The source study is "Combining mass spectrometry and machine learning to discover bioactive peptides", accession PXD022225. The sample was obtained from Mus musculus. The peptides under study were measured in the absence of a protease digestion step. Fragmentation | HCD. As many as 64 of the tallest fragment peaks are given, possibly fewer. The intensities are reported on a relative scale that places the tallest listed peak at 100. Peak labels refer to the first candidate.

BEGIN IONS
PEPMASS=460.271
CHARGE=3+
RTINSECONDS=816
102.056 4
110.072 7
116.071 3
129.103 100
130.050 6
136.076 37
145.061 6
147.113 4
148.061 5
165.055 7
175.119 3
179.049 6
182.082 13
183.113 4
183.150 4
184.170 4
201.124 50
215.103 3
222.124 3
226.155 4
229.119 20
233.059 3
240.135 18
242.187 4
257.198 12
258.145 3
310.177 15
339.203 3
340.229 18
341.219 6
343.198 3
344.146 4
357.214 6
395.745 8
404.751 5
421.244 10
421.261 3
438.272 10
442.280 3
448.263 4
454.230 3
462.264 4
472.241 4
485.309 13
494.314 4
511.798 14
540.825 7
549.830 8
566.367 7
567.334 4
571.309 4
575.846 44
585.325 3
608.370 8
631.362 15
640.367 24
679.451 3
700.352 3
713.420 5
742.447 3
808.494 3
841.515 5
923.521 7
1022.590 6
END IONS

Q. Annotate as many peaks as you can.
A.
- 182.082: y1
- 310.177: y2
- 438.272: y3
- 566.367: y4
- 679.451: y5
- 340.229: y5²⁺
- 808.494: y6
- 404.751: y6²⁺
- 923.521: y7
- 462.264: y7²⁺
- 1022.590: y8
- 511.798: y8²⁺
- 575.846: y9²⁺
- 640.367: y10²⁺
- 229.119: b2
- 357.214: b3
- 571.309: b5
- 700.352: b6
- 421.244: y3-NH3
- 395.745: y6-H2O²⁺
- 567.334: y9-NH3²⁺
- 631.362: y10-H2O²⁺
- 339.203: b3-H2O
- 201.124: a2
- 215.103: int VD
- 240.135: int EK-H2O
- 242.187: int LK
- 257.198: int KK
- 258.145: int EK
- 343.198: int KVD
- 344.146: int VDE
- 472.241: int EKVD
- 102.056: immonium E
- 136.076: immonium Y

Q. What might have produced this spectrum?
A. VEKVDELKKKY
How sure: secure
Other contenders: none close

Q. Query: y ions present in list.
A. y1, y2, y3, y4, y5, y6, y7, y8, y9 and y10.